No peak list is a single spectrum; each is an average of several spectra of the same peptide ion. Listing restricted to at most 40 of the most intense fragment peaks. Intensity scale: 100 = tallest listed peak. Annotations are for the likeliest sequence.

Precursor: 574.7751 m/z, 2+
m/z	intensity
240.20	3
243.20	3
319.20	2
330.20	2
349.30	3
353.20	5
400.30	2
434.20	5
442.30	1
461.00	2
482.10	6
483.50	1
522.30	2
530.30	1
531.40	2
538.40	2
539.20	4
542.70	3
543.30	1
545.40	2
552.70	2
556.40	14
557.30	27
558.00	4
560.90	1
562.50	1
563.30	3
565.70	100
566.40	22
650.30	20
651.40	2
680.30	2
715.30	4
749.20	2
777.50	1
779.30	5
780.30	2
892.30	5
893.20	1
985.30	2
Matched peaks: {"434.20": "y4", "563.30": "y5", "650.30": "y6", "779.30": "y7", "892.30": "y8", "715.30": "b6", "240.20": "b2-NH3", "353.20": "b3-NH3", "482.10": "b4-NH3", "565.70": "prec-H2O 2+", "651.40": "y6 M+1", "780.30": "y7 M+1", "893.20": "y8 M+1"}
Top candidate: QQLESESAEK
Posterior probability: 99%
Mods: none
Chemical formula: C46H77N13O21
Calculated monoisotopic mass: 1147.5357 Da
Protein: Uncharacterized helicase C15C4.05 (SPBC15C4.05, O60114)

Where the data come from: The sample was taken from Schizosaccharomyces pombe. Fragmented using CID. Fragment tolerance: 0.5 m/z.